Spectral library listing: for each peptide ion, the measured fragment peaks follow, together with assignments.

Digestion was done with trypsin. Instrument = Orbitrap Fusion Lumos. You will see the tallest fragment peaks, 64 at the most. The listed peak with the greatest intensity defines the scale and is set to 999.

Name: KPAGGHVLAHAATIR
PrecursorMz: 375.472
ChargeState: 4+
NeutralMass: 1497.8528
mzs: [129.10, 141.10, 150.99, 158.09, 167.08, 169.10, 173.13, 175.07, 175.12, 181.11, 185.09, 185.17, 187.14, 195.08, 209.10, 209.14, 210.60, 215.09, 226.12, 233.10, 237.13, 243.08, 252.11, 252.14, 260.14, 271.18, 274.65, 283.14, 288.20, 294.16, 295.15, 310.19, 323.15, 334.70, 351.18, 357.23, 358.21, 370.22, 372.22, 389.25, 392.21, 394.22, 406.73, 420.20, 422.22, 460.29, 464.26, 472.25, 473.24, 490.26, 519.27, 531.33, 535.30, 548.30, 601.85, 606.34, 621.30, 632.35, 637.36, 668.39, 703.39, 739.42, 852.51, 951.57]
intensities: [127, 170, 116, 83, 902, 60, 33, 43, 459, 71, 131, 37, 35, 50, 88, 36, 42, 164, 37, 89, 38, 104, 173, 36, 51, 99, 32, 49, 180, 38, 100, 33, 148, 196, 82, 34, 56, 60, 51, 145, 94, 101, 60, 199, 105, 312, 48, 113, 67, 999, 90, 494, 89, 59, 42, 36, 87, 39, 72, 224, 94, 311, 368, 161]
ann: [null, null, null, "y1-NH3+", null, "b4-NH3++", null, null, "y1+", null, null, null, null, null, null, null, null, null, "internal PAG", null, null, null, "internal GGH", null, null, "y2-NH3+", "b6++", "internal PAGG", "y2+", "internal GHV", null, null, "internal AGGH", "y6++", "internal GGHV", null, null, "y7++", null, "y3+", null, null, null, "internal PAGGH", null, "y4+", null, null, null, null, "internal PAGGHV", "y5+", null, "b6+", "y12++", "b13++", null, null, "y13++", "y6+", null, "y7+", "y8+", "y9+"]
Match confidence: 99%

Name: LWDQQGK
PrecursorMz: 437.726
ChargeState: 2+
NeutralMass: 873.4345
mzs: [120.08, 129.10, 130.07, 130.09, 132.08, 133.06, 136.08, 141.10, 147.11, 159.09, 170.06, 175.12, 178.31, 179.09, 186.09, 187.09, 191.12, 200.14, 204.13, 218.15, 219.11, 220.12, 226.08, 227.16, 244.09, 255.15, 257.12, 261.12, 272.18, 275.13, 285.09, 291.15, 300.17, 302.11, 314.18, 315.17, 332.19, 337.11, 355.13, 366.22, 371.24, 372.15, 372.67, 385.15, 393.21, 394.18, 402.23, 412.15, 425.22, 426.20, 429.18, 430.17, 442.24, 443.23, 447.20, 460.25, 541.21, 541.35, 558.25, 559.25, 575.28, 588.31, 744.34, 761.36]
intensities: [77, 321, 49, 95, 102, 31, 39, 758, 326, 242, 66, 64, 52, 31, 33, 214, 188, 118, 151, 574, 243, 326, 31, 52, 150, 58, 42, 49, 483, 43, 36, 72, 89, 44, 114, 222, 226, 32, 55, 159, 50, 69, 101, 33, 57, 37, 40, 31, 41, 43, 47, 85, 109, 224, 50, 186, 39, 34, 134, 41, 999, 40, 84, 521]
ann: [null, "y1-H2O+", null, "y1-NH3+", null, null, null, null, "y1+", "imm W", null, null, null, null, "internal QG", null, null, null, "y2+", null, null, null, null, null, "internal DQ", null, "internal QQ", null, "a2+", null, null, null, "b2+", "internal WD", "y3-H2O+", "y3-NH3+", "y3+", null, null, null, null, "internal DQQ", "y6-NH3++", null, null, null, null, null, null, null, "internal DQQG", "internal WDQ", "y4-H2O+", "y4-NH3+", null, "y4+", null, null, "y5-NH3+", null, "y5+", null, "y6-NH3+", "y6+"]
Match confidence: 99%

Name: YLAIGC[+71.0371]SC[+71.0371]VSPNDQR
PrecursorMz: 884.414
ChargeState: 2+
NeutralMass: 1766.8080
mzs: [136.08, 137.05, 157.13, 175.12, 178.31, 178.33, 191.95, 192.07, 224.04, 249.16, 277.16, 303.18, 314.07, 348.19, 433.28, 540.25, 590.85, 629.30, 699.32, 716.33, 766.76, 815.40, 936.48, 989.45, 1059.70, 1076.48, 1250.52, 1290.53, 1307.54, 1420.63, 1491.66, 1715.10]
intensities: [217, 32, 65, 109, 185, 130, 48, 121, 75, 404, 701, 568, 44, 532, 75, 49, 55, 384, 56, 617, 66, 220, 94, 208, 51, 404, 268, 61, 999, 226, 196, 54]
ann: ["imm Y", null, null, "y1+", null, null, null, null, null, "a2+", "b2+", "y2+", null, "b3+", null, null, null, "y5+", null, "y6+", null, "y7+", null, "y8+", null, "y9+", "y10+", "y11-NH3+", "y11+", "y12+", "y13+", null]
Match confidence: 99%